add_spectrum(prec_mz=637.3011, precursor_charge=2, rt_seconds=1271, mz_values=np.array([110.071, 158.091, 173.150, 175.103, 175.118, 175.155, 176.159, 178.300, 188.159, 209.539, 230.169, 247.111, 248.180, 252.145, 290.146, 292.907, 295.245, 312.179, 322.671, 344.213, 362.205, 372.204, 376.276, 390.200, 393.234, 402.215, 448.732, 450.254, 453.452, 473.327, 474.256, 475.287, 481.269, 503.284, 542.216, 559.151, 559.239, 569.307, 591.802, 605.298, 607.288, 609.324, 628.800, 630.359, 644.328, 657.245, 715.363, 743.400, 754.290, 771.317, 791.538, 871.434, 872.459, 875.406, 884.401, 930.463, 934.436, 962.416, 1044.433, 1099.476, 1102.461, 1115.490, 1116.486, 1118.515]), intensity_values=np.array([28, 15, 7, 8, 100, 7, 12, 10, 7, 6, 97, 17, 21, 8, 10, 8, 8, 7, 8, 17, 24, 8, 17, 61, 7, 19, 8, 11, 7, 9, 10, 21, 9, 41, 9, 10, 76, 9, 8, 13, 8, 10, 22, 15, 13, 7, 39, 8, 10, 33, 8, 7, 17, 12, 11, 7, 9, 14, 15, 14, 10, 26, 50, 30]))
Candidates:
1. [TMT6plex]-C[Carbamidomethyl]LPDC[Carbamidomethyl]SHR (prob. 99%)
Modified residues: a TMT 6/10/11-plex tag on the N-terminus, carbamidomethylation on C1 and carbamidomethylation on C5
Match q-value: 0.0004
Protein: Protein-serine O-palmitoleoyltransferase porcupine (Porcn, Q9JJJ7)
Neutral mass: 1272.588 Da
Stretches of unproven order: P3-D4, C5-S6
Ions assigned:
y1	175.118
intact tag	230.169
y4	559.239
b1	390.200
b2	503.284
b4	715.363
y6	771.317
Imm-H	110.071
a1	362.205
a2	475.287
y1-NH3	158.091
b7	1099.476
b6	962.416
y7	884.401
y6-NH3	754.290
y4-NH3	542.216
y5-NH3	657.245
y2	312.179

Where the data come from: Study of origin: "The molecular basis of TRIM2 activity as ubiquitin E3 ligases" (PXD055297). Species listed for the study: Homo sapiens and Mus musculus. The sample: method: TMT isobaric labelling, high pH reversed-phase fractionation, nanoLC-MS/MS DDA; fraction: fraction 7. The proteins were cleaved with trypsin. Fragmentation method: HCD.